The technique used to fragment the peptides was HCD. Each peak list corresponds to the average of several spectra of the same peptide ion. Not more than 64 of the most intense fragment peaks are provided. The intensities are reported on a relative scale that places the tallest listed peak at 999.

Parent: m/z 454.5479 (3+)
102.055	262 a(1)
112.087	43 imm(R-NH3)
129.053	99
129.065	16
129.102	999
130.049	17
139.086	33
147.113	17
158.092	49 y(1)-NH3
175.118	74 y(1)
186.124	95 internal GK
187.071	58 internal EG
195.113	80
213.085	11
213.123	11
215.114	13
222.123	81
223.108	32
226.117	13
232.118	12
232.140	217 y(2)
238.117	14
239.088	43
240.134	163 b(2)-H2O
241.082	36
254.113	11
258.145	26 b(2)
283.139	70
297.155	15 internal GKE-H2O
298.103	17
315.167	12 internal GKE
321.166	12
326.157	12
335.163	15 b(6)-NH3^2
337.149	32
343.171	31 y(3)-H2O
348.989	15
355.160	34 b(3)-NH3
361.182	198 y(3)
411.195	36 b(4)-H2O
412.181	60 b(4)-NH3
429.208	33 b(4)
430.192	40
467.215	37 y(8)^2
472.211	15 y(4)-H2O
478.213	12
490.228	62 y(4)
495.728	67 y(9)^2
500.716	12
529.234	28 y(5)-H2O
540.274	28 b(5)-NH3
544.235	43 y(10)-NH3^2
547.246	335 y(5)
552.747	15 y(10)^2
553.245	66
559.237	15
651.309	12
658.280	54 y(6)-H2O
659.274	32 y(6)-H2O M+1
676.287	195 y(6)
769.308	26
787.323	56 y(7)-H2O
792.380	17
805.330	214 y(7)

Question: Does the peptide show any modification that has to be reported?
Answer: None.

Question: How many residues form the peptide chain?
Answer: Peptide length = 12 residues.

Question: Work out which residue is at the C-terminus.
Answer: That is arginine (R).

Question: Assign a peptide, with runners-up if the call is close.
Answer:
  EKNGKEEGEEGR, 99%

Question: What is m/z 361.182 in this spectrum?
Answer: The m/z 361.182 peak is y(3), meaning the last 3 residues (EGR), charge 1+.